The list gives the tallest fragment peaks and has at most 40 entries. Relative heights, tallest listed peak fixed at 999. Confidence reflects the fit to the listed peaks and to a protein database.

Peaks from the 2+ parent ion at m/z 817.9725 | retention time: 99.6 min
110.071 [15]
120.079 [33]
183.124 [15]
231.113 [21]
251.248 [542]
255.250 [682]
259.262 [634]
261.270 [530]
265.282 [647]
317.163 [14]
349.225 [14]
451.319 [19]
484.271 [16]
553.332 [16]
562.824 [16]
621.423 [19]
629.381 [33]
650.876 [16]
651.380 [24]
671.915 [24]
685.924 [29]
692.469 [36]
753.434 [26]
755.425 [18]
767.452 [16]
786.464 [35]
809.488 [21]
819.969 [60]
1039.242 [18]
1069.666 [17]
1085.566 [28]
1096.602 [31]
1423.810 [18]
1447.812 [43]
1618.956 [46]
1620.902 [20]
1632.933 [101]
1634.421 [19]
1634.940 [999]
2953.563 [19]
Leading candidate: (+304.21)-TFTTGMAAVK(+304.21)
Probability correct: 90%
Modifications: a TMTpro tag on the N-terminus and a TMTpro tag on K10 | Calculated monoisotopic mass: 1633.9359 Da | Precursor mass error: -3.3 ppm | Explained intensity: 24% | Bonds covered: 6 of 9 | Observed mass: 1633.930 Da | Residues the ladder does not order: T1-F2, G5-M6
Assigned peaks: 120.079 (immonium F), 451.319 (y1), 553.332 (b2), 621.423 (y3), 692.469 (y4), 755.425 (b4), 1085.566 (b8), 1634.940 (precursor)

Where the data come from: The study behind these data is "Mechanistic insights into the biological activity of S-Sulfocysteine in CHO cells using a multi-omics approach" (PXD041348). Sample organism: Cricetulus griseus. Conditions of this sample: run type: fraction series; strain: CHO-K1 GS; material: cells; extract: tryptic peptides, high pH reversed-phase fraction; fraction: fraction 4. Enzymatic digestion was performed using trypsin. Which instrument? timsTOF Pro.